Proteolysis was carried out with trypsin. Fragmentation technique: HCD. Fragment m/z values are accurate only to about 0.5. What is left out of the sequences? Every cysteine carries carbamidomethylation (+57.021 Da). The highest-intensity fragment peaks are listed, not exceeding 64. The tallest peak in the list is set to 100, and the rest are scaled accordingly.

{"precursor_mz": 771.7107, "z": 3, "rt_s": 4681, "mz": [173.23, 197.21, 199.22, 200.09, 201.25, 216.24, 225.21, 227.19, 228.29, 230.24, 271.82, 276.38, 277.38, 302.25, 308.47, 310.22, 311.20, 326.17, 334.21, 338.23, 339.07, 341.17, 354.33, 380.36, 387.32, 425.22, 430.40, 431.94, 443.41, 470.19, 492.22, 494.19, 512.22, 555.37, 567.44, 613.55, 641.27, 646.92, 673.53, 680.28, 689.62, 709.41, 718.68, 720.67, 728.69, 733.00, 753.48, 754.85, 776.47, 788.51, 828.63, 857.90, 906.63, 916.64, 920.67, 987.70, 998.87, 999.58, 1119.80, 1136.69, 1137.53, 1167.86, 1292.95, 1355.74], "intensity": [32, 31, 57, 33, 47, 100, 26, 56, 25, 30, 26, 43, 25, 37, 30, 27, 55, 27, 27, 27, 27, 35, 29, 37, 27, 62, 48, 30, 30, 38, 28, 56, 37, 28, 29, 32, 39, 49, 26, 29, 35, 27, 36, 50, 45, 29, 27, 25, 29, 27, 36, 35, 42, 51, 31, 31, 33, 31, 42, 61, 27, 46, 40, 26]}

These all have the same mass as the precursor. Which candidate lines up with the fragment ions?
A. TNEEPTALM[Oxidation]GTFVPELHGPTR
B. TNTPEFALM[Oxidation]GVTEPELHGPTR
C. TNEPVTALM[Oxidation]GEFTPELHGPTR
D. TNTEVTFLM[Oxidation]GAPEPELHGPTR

B, namely TNTPEFALM[Oxidation]GVTEPELHGPTR. Tally of matched b and y ions: 8 for A, 13 for B, 7 for C and 8 for D.

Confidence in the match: 99%
Fragment ions: b2-17 199.22, b2 216.24, y2 276.38, y4 430.40, y12^3 431.94, y5 567.44, y12^2 646.92, y13^2 720.67, y8 906.63, y10 1136.69, y10+i 1137.53